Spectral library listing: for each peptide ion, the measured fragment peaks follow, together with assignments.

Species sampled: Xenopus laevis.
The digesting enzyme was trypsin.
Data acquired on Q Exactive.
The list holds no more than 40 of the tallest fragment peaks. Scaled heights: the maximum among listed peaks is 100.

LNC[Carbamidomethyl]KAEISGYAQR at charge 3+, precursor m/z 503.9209
129.102(14)
132.077(7)
133.043(5) <Imm-C(cam)>
136.076(32) <Imm-Y>
145.060(5) <internal SG>
175.119(14) <y1>
183.113(12)
193.097(7)
201.087(2) <internal AE>
211.108(9) <b2-NH3>
228.134(13) <b2>
269.142(5) <y4++>
275.080(9) <internal NC[Carbamidomethyl]>
286.150(5) <y2-NH3>
289.133(10) <internal C[Carbamidomethyl]K>
303.177(10) <y2>
344.676(5)
358.673(5) <b6++>
374.215(41) <y3>
388.164(5) <b3>
392.702(4)
401.218(6)
474.212(4) <internal NC[Carbamidomethyl]KA>
489.204(3)
537.277(21) <y4>
561.797(7) <y10++>
587.295(2) <b5>
594.300(60) <y5>
603.254(5)
641.813(14) <y11++>
663.320(5) <y6-H2O>
681.331(100) <y6>
688.341(5) <a6>
690.321(5) <y12-NH3++>
698.834(16) <y12++>
716.339(32) <b6>
794.414(17) <y7>
829.416(4) <b7>
923.455(11) <y8>
994.490(23) <y9>
Conf.: 0.99

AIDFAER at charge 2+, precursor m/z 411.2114
58.066(7)
70.066(6)
72.076(10)
74.061(1)
84.069(9)
86.097(72) <Imm-L/I>
89.060(3)
97.065(5)
101.067(5)
110.072(4)
115.083(10)
120.081(8) <Imm-F>
123.080(4)
125.060(1)
129.103(9)
133.086(1)
143.099(6)
147.113(3)
157.134(100) <a2>
158.129(5)
164.107(1)
175.119(12) <y1>
185.128(18) <b2>
225.972(6)
229.119(3) <internal ID>
235.108(3) <internal DF-CO>
263.103(3) <internal DF>
287.135(1) <y2-NH3>
294.156(3)
300.156(3) <b3>
304.163(1) <y2>
321.158(1)
334.137(2) <internal DFA>
355.572(1)
358.174(1) <y3-NH3>
375.198(11) <y3>
393.244(2)
522.267(22) <y4>
637.294(50) <y5>
680.356(2)
Conf.: 0.98

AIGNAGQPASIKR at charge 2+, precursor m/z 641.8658
129.103(8)
157.133(59) <a2>
158.964(26)
172.071(7) <internal GN>
175.119(19) <y1>
185.128(27) <b2>
186.088(5) <internal NA>
230.151(7)
243.109(12) <internal GNA>
283.104(5)
297.119(5)
303.214(6) <y2>
311.171(7)
314.146(5)
331.197(5)
354.141(5)
356.191(8) <b4>
382.209(6)
410.204(5) <b5-NH3>
427.231(9) <b5>
464.271(6) <y9++>
477.264(8)
482.199(5)
503.328(6) <y4>
541.295(9) <y11-NH3++>
549.804(29) <y11++>
595.281(9) <b7-NH3>
606.344(6) <y12++>
612.318(5)
633.354(13) <prec-NH3++>
654.390(6) <y6-NH3>
671.419(100) <y6>
673.423(6)
799.478(13) <y7>
856.500(56) <y8>
927.538(19) <y9>
953.516(14)
1041.560(5)
1081.560(7)
1098.600(33) <y11>
Conf.: 0.99